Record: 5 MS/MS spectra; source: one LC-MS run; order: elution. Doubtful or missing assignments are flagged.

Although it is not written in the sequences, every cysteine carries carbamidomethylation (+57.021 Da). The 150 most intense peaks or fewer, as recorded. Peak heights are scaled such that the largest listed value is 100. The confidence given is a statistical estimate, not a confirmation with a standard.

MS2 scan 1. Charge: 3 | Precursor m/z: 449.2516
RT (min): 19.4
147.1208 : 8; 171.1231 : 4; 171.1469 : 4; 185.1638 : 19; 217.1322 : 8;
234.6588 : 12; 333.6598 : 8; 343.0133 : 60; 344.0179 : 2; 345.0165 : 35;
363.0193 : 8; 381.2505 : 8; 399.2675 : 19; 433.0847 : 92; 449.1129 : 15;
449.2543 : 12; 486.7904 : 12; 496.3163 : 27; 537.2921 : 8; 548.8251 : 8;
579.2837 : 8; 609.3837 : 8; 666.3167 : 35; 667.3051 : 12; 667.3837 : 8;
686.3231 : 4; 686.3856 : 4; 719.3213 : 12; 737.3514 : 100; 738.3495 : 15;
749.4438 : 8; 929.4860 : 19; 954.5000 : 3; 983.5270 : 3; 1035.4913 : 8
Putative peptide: VIVSPIASETAMK, probability 90%
Peaks accounted for: y5 (579.28); y6 (666.32); y6++ (333.66); y7 (737.35); b4 (399.27); b5 (496.32); y9-H2O (929.49); b4-H2O (381.25); a2 (185.16); precursor+++ (449.25); y7 iso1 (738.35)

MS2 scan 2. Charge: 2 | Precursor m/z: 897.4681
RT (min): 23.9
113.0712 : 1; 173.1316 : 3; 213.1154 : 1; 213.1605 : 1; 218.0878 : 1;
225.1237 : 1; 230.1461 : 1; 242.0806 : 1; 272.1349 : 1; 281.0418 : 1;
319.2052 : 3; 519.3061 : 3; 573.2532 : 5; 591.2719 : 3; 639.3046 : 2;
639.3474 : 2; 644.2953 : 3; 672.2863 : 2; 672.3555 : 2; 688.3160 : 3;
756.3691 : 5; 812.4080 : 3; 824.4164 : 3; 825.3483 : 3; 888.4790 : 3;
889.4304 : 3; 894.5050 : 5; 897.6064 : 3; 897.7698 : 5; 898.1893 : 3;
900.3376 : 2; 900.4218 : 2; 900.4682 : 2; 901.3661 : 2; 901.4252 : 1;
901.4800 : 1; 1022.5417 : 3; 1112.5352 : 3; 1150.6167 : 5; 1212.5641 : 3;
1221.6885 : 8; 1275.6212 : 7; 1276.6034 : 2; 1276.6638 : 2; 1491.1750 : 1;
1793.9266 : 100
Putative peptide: LGSEADAKQFLDTVATK, probability 90%
Peaks accounted for: y5 (519.31); y8 (894.51); y9 (1022.54); y11 (1221.69); y15++ (812.41); b6 (573.25); b7 (644.30); b12 (1275.62); b16++ (824.42); a3 (230.15); precursor-H2O++ (888.48); precursor (1793.93)

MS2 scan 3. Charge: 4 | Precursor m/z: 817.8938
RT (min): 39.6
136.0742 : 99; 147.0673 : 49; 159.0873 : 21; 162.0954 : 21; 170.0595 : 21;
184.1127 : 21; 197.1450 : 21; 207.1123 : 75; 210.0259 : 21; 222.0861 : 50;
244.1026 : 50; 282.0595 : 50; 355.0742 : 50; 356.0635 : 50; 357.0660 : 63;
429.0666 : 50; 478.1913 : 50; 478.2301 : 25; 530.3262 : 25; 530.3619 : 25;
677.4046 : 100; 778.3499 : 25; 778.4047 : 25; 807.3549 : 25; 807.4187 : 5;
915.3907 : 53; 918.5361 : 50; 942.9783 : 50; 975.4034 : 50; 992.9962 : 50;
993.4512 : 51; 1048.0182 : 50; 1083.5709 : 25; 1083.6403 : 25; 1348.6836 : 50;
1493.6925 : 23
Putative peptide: SFENVETWYQTVTQHANEDAQIFLVGNK, probability 90%
Peaks accounted for: y5 (530.33); y6 (677.40); y8 (918.54); y14++ (778.40); y18++ (993.00); b4 (478.19); b7 (807.35); y19-H2O++ (1048.02); b8-H2O (975.40); a2 (207.11); imm(Y) (136.07)

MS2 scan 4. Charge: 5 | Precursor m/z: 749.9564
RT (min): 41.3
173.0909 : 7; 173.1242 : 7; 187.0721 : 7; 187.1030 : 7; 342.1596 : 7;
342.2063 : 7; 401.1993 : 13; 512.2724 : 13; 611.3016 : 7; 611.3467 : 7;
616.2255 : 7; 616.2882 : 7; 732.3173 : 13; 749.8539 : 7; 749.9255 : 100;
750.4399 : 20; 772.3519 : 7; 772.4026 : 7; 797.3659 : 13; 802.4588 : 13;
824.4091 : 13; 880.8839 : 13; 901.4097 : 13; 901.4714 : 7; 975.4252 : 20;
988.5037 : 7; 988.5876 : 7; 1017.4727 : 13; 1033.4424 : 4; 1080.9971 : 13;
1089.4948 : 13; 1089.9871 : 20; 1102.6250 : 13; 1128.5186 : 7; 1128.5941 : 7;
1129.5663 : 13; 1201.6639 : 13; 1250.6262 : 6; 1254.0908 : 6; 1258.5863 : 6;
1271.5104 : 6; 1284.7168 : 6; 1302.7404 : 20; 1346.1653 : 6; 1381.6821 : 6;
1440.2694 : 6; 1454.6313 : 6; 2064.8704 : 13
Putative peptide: KPCTIDGEQVLLDVLDTAGQEEYSAMREQYMR, probability 60%
Peaks accounted for: y11++ (732.32); y16++ (975.43); y17 (2064.87); y18++ (1089.49); b7 (772.35); b8 (901.41); b10 (1128.52); y14-NH3++ (880.88); internal LDTA (401.20); y18++ iso1 (1089.99)

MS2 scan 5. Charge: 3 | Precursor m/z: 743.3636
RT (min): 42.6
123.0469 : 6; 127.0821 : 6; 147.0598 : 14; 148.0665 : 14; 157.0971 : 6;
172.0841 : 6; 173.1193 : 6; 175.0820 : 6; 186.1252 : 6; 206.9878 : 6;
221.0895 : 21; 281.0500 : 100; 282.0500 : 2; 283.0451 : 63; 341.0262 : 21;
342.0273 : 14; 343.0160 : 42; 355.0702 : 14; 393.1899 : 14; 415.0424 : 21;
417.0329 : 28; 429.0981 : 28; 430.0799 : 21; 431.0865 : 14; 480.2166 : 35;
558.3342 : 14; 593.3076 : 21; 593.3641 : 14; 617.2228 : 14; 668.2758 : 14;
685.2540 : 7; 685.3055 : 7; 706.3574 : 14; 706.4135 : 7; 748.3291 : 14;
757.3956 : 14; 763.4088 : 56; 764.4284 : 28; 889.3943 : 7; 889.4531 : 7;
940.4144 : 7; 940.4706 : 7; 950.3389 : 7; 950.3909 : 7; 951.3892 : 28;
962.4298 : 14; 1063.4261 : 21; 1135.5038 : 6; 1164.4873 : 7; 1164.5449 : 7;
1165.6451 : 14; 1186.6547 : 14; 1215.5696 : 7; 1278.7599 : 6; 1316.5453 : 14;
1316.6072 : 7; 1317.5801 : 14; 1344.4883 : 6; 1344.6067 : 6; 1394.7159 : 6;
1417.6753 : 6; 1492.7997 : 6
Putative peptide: MAESDTISDLTSTLGLLSSMR, probability 90%
Peaks accounted for: y3 (393.19); y4 (480.22); y5 (593.31); y7 (763.41); y11 (1165.65); b7 (748.33); b9 (950.39); b11 (1164.49); y18-NH3++ (940.47); b6-H2O (617.22)

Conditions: Proteins were digested with trypsin. The mass spectrometer was TripleTOF 6600+.